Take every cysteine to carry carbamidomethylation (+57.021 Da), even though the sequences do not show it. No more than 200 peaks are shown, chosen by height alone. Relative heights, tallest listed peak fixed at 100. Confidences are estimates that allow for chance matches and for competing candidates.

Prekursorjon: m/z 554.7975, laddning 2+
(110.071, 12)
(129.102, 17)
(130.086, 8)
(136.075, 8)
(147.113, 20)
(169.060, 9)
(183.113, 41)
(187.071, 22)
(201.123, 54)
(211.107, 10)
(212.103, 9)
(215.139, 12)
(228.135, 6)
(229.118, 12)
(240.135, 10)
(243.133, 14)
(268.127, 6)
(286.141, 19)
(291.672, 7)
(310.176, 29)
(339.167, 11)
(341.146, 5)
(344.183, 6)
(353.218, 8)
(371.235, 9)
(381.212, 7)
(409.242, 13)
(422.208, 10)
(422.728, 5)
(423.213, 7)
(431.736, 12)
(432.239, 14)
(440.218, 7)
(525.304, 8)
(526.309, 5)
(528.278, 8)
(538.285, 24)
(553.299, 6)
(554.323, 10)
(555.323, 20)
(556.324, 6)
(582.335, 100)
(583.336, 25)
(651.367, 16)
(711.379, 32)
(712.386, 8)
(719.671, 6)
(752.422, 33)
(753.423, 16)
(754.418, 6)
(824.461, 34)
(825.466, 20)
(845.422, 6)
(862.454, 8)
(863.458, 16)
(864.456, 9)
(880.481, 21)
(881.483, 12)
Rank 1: EVQTIEVYK
Conf.: near certain
PTMs: none
Formula: C50H81N11O17
Theoretical neutral mass: 1107.5812 Da
Error: -0.7 ppm
Bond coverage: 7 of 8
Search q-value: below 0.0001
Organism: Homo sapiens
Observed mass: 1107.580 Da
Annotation:
147.113: y1
310.176: y2
409.242: y3
538.285: y4
651.367: y5
752.422: y6
880.481: y7
229.118: b2
129.102: y1-H2O
130.086: y1-NH3
862.454: y7-H2O
863.458: y7-NH3
431.736: y7-H2O 2+
211.107: b2-H2O
339.167: b3-H2O
440.218: b4-H2O
201.123: a2
215.139: internal-TI
228.135: internal-VQ
243.133: internal-IE
344.183: internal-TIE
136.075: Y immonium
753.423: y6 iso1
864.456: y7-NH3 iso1
881.483: y7 iso1

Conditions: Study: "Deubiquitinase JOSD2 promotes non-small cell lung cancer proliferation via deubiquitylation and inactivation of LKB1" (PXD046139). The sample originates from Homo sapiens. The sample: material: cell lysate affinity pull-down. Enzymatic digestion was performed using trypsin. The measurements used Q Exactive Plus as the mass spectrometer and HCD for fragmentation.